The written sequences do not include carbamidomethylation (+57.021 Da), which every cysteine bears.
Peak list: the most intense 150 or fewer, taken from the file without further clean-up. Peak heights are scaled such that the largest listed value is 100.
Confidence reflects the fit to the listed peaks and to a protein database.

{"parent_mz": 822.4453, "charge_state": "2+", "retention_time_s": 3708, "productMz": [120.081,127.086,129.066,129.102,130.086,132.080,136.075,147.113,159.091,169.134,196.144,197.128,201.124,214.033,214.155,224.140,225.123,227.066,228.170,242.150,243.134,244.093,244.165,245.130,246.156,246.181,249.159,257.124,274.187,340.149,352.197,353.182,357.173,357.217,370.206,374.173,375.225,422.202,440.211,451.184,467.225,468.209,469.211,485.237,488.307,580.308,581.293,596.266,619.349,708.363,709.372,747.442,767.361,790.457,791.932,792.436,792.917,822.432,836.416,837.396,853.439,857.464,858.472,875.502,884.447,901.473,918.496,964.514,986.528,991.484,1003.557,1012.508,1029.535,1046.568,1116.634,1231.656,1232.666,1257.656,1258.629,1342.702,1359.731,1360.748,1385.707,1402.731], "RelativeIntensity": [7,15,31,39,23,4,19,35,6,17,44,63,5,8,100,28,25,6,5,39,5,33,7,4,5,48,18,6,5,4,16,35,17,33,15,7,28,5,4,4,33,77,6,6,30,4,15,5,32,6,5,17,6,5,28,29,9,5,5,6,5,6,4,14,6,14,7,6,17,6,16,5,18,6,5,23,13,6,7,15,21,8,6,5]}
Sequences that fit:
#1 QIQDLQQK[Carbamyl]MIEVK (prob. 90%)
Modifications: carbamylation on K8 | Formula: C70H122N20O23S | Calculated monoisotopic mass: 1642.8712 Da | Precursor mass error: +2.9 ppm | Bonds covered: 11 of 12 | Species: Dreissena polymorpha
Annotated peaks: 129.10 (y(1)-H2O); 130.09 (y(1)-NH3); 147.11 (y(1)); 214.16 (a(2)); 224.14 (b(2)-H2O); 225.12 (b(2)-NH3); 228.17 (y(2)-H2O); 242.15 (b(2)); 243.13 (int. IE); 244.09 (int. QD); 245.13 (int. MI); 246.18 (y(2)); 257.12 (int. QQ); 352.20 (b(3)-H2O); 353.18 (b(3)-NH3); 357.22 (y(3)-H2O); 370.21 (b(3)); 374.17 (int. MIE); 375.23 (y(3)); 467.23 (b(4)-H2O); 468.21 (b(4)-NH3); 469.21 (b(4)-NH3 isotope); 485.24 (b(4)); 488.31 (y(4)); 580.31 (b(5)-H2O); 581.29 (b(5)-NH3); 619.35 (y(5)); 708.36 (b(6)-H2O); 709.37 (b(6)-H2O isotope); 790.46 (y(6)); 836.42 (b(7)-H2O); 901.47 (y(7)-NH3); 918.50 (y(7)); 1029.54 (y(8)-NH3); 1046.57 (y(8)); 1257.66 (y(10)-NH3); 1385.71 (y(11)-NH3); 1402.73 (y(11))

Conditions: Sample from Dreissena polymorpha. Peptides were produced with trypsin as the protease. Instrument: Q Exactive HF.